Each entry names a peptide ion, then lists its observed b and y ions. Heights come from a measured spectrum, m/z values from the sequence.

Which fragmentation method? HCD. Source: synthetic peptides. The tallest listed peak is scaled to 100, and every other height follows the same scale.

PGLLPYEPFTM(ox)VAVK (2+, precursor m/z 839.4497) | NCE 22
-----
147.113=4 y1
155.081=5 b2
246.181=3 y2
268.166=50 b3
317.218=3 y3
381.250=100 b4
416.287=1 y4
478.302=5 b5
563.322=1 y5
641.366=4 b6
649.328=17 y11^2
664.370=1 y6
705.871=13 y12^2
762.413=2 y13^2
770.408=16 b7
908.491=21 y8
1037.534=5 y9
1200.597=4 y10
1262.613=1 b11
1297.650=85 y11
1361.681=1 b12
1410.734=2 y12
1432.718=1 b13
1531.786=2 b14
-----

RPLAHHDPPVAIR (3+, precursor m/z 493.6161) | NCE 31
-----
175.119=8 y1
254.161=1 b2
278.184=6 y5^2
288.174=1 b5^2
326.711=34 y6^2
356.704=9 b6^2
359.240=2 y3
367.245=1 b3
414.217=90 b7^2
438.282=7 b4
452.754=10 y8^2
458.309=2 y4
462.744=4 b8^2
555.361=19 y5
560.804=1 b10^2
575.341=49 b5
596.323=2 b11^2
652.414=100 y6
661.870=2 y12^2
712.400=2 b6
767.441=6 y7
827.427=17 b7
904.500=1 y8
-----

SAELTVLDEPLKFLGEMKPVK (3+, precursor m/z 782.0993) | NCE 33
-----
147.113=15 y1
159.076=90 b2
246.181=3 y2
288.119=100 b3
343.234=75 y3
401.203=17 b4
451.262=3 y8^2
471.329=9 y4
502.251=15 b5
588.844=5 y10^2
601.319=6 b6
602.369=11 y5
645.386=3 y11^2
693.913=25 y12^2
731.412=6 y6
758.434=23 y13^2
788.433=31 y7
815.947=30 y14^2
872.489=70 y15^2
901.518=13 y8
922.023=57 y16^2
972.547=82 y17^2
1029.089=38 y18^2
1048.586=19 y9
1093.611=20 y19^2
1176.681=6 y10
1386.818=15 y12
1515.860=4 y13
-----

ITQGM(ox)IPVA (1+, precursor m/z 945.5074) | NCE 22
-----
215.139=1 b2
286.176=5 y3
343.198=1 b3
399.260=4 y4
400.219=1 b4
546.296=1 y5
547.254=21 b5
603.317=3 y6
660.339=100 b6
731.376=6 y7
757.391=2 b7
832.423=1 y8
856.460=18 b8
-----

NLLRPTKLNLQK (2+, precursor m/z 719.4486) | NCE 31
-----
147.113=53 y1
228.134=81 b2
275.171=64 y2
341.218=31 b3
388.255=38 y3
497.319=68 b4
502.298=26 y4
582.367=29 b10^2
615.382=24 y5
646.396=100 b11^2
695.420=24 b6
823.515=32 b7
936.599=46 b8
941.578=26 y8
1050.642=49 b9
1163.726=82 b10
1291.784=14 b11
-----

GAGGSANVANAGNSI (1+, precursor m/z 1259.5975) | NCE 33
-----
129.066=4 b2
186.087=55 b3
219.134=14 y2
243.109=41 b4
330.141=53 b5
333.177=9 y3
390.198=6 y4
401.178=27 b6
461.235=18 y5
515.221=59 b7
575.278=14 y6
614.289=100 b8
646.315=16 y7
685.326=68 b9
799.369=22 b10
870.406=35 b11
927.428=6 b12
-----

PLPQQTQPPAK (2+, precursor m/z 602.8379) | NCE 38
-----
147.113=57 y1
211.144=19 b2
218.150=6 y2
315.203=11 y3
412.255=100 y4
497.769=90 y9^2
641.362=24 y6
769.420=28 y7
897.479=19 y8
994.532=34 y9
-----

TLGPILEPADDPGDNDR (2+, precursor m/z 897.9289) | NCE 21
-----
175.119=3 y1
404.189=5 y3
482.297=9 b5
595.381=15 b6
673.290=34 y6
724.424=35 b7
762.352=30 y14^2
788.317=7 y7
790.863=78 y15^2
847.405=3 y16^2
903.344=4 y8
1007.541=4 b10
1071.434=100 y10
1122.568=15 b11
1200.476=44 y11
1313.560=19 y12
1580.719=5 y15
-----

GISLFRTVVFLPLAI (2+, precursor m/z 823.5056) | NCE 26
-----
132.102=3 y1
171.113=2 b2
203.139=6 y2
316.223=2 y3
371.229=6 b4
413.276=81 y4
487.295=5 b9^2
526.360=12 y5
560.829=14 b10^2
617.371=13 b11^2
665.898=25 b12^2
674.398=2 b6
722.440=5 b13^2
757.958=8 b14^2
874.515=7 b8
973.583=19 b9
1120.651=29 b10
1233.735=100 b11
1275.782=2 y11
1443.872=3 b13
-----

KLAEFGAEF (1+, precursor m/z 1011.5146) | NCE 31
-----
242.186=10 b2
295.129=13 y2
313.223=27 b3
423.187=7 y4
442.266=58 b4
570.256=24 y5
589.334=70 b5
646.356=37 b6
717.393=93 b7
770.336=6 y7
846.436=100 b8
883.420=8 y8
-----

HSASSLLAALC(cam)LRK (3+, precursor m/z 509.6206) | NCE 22
-----
147.113=15 y1
225.098=24 b2
345.210=12 y5^2
348.687=29 b7^2
380.729=22 y6^2
384.206=49 b8^2
416.247=32 y7^2
416.298=7 y3
419.725=19 b9^2
470.199=5 b5
472.789=14 y8^2
476.267=5 b10^2
576.329=46 y4
583.283=54 b6
616.363=10 y11^2
651.882=49 y12^2
689.413=40 y5
690.874=23 b13^2
695.398=100 y13^2
760.450=38 y6
767.405=19 b8
831.487=38 y7
838.442=20 b9
944.571=4 y8
-----

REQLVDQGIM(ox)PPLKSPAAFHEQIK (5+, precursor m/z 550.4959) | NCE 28
-----
147.113=3 y1
207.608=2 b3^2
260.197=1 y2
264.150=4 b4^2
286.151=3 b2
313.685=5 b5^2
327.682=2 y5^2
371.198=3 b6^2
388.255=1 y3
401.216=1 y6^2
414.210=41 b3
435.227=1 b7^2
436.735=2 y7^2
463.738=1 b8^2
489.277=2 y13^3
517.298=2 y4
520.780=6 y9^2
521.628=10 y14^3
527.294=100 b4
541.296=3 b14^3
564.296=4 y10^2
570.640=20 y15^3
608.334=5 y16^3
626.362=23 b5
627.341=38 y17^3
628.343=9 y11^2
654.357=4 y5
670.028=6 y18^3
708.370=15 y19^3
733.412=4 y13^2
741.389=14 b6
741.393=14 y20^3
781.938=42 y14^2
801.425=2 y6
811.440=1 b14^2
855.456=13 y15^2
872.462=2 y7
911.998=2 y16^2
940.509=14 y17^2
943.500=2 y8
1040.552=2 y9
1127.584=1 y10
-----

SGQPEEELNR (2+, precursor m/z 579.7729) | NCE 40
-----
145.061=30 b2
175.119=45 y1
273.119=11 b3
289.162=11 y2
402.246=14 y3
443.717=19 y7^2
531.289=21 y4
660.331=31 y5
789.374=28 y6
886.427=100 y7
-----